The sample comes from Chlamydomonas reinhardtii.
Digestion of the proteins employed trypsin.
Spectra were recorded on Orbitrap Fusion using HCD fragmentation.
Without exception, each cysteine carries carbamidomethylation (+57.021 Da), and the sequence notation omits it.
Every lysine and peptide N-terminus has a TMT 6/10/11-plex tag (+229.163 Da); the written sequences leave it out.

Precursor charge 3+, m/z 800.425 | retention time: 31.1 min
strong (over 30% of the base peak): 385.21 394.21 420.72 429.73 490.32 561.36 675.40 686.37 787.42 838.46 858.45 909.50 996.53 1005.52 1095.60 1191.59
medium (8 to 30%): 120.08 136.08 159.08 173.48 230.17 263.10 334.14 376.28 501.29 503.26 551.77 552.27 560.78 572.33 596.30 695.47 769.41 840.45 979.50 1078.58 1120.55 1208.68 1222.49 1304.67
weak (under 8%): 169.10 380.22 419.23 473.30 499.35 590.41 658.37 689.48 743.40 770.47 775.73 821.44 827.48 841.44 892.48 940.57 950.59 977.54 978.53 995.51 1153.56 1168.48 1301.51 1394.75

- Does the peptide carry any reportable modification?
  Yes. Reportable: deamidation on N9.

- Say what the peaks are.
  376.28 y1, 490.32 y2, 561.36 y3, 675.40 y4, 838.46 y5, 909.50 y6, 996.53 y7, 1095.60 y8, 1208.68 y9, 1394.75 y11, 501.29 b3, 572.33 b4, 686.37 b5, 787.42 b6, 858.45 b7, 1005.52 b8, 1120.55 b9, 1191.59 b10, 1304.67 b11, 658.37 y4-NH3, 821.44 y5-NH3, 978.53 y7-H2O, 979.50 y7-NH3, 1078.58 y8-NH3, 769.41 b6-H2O, 840.45 b7-H2O, 473.30 a3, 159.08 int SA, 263.10 int FN[Deamidated], 334.14 int AFN[Deamidated], 120.08 imm. F, 136.08 imm. Y, 230.17 cleaved tag

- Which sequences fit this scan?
  #1 EAAANTAFN[Deamidated]AIVSAYNANK (prob. 0.99)

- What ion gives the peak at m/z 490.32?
  m/z 490.32 is assigned as y2, that is, the last 2 residues (NK), charge 1+.

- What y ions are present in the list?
  y1, y2, y3, y4, y5, y6, y7, y8, y9 and y11.

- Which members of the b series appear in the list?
  b3, b4, b5, b6, b7, b8, b9, b10 and b11.

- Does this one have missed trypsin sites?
  None.